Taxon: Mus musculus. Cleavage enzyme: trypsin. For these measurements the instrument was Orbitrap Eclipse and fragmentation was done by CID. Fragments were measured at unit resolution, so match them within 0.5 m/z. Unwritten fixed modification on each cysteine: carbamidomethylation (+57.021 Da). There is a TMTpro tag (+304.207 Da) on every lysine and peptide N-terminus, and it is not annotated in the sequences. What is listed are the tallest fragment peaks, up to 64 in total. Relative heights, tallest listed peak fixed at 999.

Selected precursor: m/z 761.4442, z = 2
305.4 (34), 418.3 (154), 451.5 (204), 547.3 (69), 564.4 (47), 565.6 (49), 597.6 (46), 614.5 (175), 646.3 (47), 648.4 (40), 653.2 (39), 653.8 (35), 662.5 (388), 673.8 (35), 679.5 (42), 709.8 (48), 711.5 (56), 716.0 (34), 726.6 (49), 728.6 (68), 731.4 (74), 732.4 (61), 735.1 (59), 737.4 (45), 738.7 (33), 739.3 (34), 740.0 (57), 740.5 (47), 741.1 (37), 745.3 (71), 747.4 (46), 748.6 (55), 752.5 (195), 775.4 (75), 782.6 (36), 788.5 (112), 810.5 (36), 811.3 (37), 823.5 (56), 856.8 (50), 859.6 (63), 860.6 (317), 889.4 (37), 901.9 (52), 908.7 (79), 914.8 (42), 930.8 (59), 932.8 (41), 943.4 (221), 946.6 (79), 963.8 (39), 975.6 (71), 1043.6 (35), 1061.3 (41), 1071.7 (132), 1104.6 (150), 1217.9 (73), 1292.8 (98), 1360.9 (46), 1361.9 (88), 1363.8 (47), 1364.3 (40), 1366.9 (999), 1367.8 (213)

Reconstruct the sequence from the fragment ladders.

Neutral precursor mass: 1520.874 Da, from m/z 761.4442 at charge 2+.

For the y series, read from the C-terminus and start from water plus a proton (19.018):
y1 451.5: +432.5 = K(+304.21)
y2 614.5: +163.0 = Y
y4 860.6: +246.1 = a gap consistent with D + M, or F + V, or M(+15.99) + V
y5 975.6: +115.0 = D
y6 1104.6: +129.0 = E
What remains between the final y ion and the whole peptide (MH+)? 417.3 = L/I with the terminal +304.21

b ladder from the N-terminus, baseline proton = 1.007:
b1 418.3: +417.3 = L/I with the terminal +304.21
b2 547.3: +129.0 = E
b3 662.5: +115.2 = D
b5 908.7: +246.2 = a gap consistent with D + M, or F + V, or M(+15.99) + V
b6 1071.7: +163.0 = Y
Step from the final b ion to the whole peptide (MH+ - H2O): 432.2 = K(+304.21)

Partial sequence: LED<gap 246.2>YK. L stands for leucine or isoleucine, which have the same mass.

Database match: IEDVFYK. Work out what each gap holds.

VF weighs 246.137, for the gap of 246.2.
The peptide's calculated mass is 1520.874 Da.

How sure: fairly confident
Annotated peaks: 418.3 [b1], 451.5 [y1], 547.3 [b2], 614.5 [y2], 662.5 [b3], 752.5 [precursor-H2O++], 860.6 [y4], 908.7 [b5], 975.6 [y5], 1071.7 [b6], 1104.6 [y6]